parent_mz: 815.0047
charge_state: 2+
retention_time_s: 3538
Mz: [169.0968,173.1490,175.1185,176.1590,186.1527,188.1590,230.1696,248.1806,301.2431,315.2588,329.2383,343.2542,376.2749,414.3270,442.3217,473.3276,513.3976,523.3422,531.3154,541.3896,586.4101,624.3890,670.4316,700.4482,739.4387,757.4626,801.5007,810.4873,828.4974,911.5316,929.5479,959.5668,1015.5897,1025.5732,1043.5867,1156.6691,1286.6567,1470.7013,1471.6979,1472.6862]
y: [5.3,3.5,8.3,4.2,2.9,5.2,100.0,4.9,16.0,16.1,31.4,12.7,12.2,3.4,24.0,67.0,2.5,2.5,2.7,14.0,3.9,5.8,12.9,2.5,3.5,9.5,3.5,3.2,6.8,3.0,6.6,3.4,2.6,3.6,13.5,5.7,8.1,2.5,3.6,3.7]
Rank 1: (+229.16)-VIVESATNIPK(+229.16) (prob. 0.99)
PTMs: a TMT 6/10/11-plex tag on the N-terminus and a TMT 6/10/11-plex tag on K11
Calculated monoisotopic mass: 1627.9915 Da
Mass error: +2.1 ppm
Backbone bonds with an ion: 10 of 10
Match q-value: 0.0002
From protein: Myoferlin (Myof, Q69ZN7)
Location: 4-14
Protein's organism: Mus musculus
Peak assignments: {"230.1696": "intact tag", "473.3276": "y2", "329.2383": "b1", "442.3217": "b2", "301.2431": "a1", "541.3896": "b3", "1043.5867": "b8", "670.4316": "b4", "376.2749": "y1", "757.4626": "b5", "828.4974": "b6", "929.5479": "b7", "1156.6691": "b9", "586.4101": "y3", "1025.5732": "b8-H2O", "801.5007": "y5", "414.3270": "a2", "959.5668": "y7", "810.4873": "b6-H2O", "911.5316": "b7-H2O", "1015.5897": "a8", "513.3976": "a3", "700.4482": "y4"}

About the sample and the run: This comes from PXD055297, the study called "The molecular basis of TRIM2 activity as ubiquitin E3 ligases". The study's record names Homo sapiens and Mus musculus. Digestion enzyme: trypsin. Fragmentation used: HCD.